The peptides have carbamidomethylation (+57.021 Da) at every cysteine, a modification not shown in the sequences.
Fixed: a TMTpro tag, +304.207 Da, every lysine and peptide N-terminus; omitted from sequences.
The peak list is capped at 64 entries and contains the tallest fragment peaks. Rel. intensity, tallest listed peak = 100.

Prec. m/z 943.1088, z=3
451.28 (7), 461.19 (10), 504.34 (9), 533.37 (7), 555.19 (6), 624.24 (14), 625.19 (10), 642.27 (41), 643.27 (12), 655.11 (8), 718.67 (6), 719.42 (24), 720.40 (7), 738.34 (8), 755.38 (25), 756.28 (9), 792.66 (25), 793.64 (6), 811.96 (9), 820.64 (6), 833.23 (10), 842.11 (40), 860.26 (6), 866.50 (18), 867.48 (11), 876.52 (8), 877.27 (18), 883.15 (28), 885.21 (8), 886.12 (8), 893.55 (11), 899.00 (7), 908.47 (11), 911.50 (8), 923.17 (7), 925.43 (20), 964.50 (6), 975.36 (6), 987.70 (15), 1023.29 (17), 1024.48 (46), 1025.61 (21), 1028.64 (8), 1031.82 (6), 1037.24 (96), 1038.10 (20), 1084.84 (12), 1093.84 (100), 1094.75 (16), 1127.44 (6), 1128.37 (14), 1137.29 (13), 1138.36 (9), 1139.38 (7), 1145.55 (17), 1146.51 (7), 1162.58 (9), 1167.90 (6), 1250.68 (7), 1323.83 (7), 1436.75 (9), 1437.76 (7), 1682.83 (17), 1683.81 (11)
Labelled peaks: 1093.84 b17++, 1037.24 b16++, 1024.48 b6, 642.27 y6, 842.11 b12++, 755.38 y7, 792.66 b11++, 719.42 b3, 1025.61 b6 isotope, 866.50 b4, 1145.55 y11, 1682.83 b12, 987.70 b15++, 624.24 y6-H2O, 1128.37 b18-H2O++ or y11-NH3, 1137.29 b18++, 1084.84 b17-H2O++, 643.27 y6 isotope, 1683.81 b12 isotope, 867.48 b4 isotope, 833.23 b12-H2O++, 1436.75 b10, 756.28 y7 isotope, 876.52 b13-H2O++, 738.34 y7-NH3, 911.50 y9, 1250.68 b8, 533.37 b2, 720.40 b3 isotope, 1146.51 y11 isotope, 1437.76 b10 isotope, 1323.83 b22++, 1127.44 y11-H2O, 555.19 y5
Sequence: DIWFGTPEGEFVSM(ox)GVISDGNSY (confidence 0.99)
Theoretical neutral mass: 2826.3019 Da
Share of listed intensity explained: 69%
Bond coverage: 14 of 22
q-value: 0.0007
From protein: Malate dehydrogenase, cytoplasmic (MDH1, P40925)
Residues: 256-278
Residues the ladder does not order: D1-I2, G5-T6, P7-E8, G9-E10, S13-M14, D19-S22

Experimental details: Taxonomy: Homo sapiens. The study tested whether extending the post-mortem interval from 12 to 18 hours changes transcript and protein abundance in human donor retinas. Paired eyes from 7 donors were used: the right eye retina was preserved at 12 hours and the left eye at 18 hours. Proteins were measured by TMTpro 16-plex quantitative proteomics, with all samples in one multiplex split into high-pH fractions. Sample details: material: retina (macular punch inferior to fovea); mixed in multiplex: post-mortem interval 12 h and 18 h, 7 donors; fraction: high pH fraction 23% acetonitrile. Digested with trypsin. MS2 spectra: CID, acquired on Orbitrap Eclipse. Expect fragment mass errors of up to 0.5 m/z.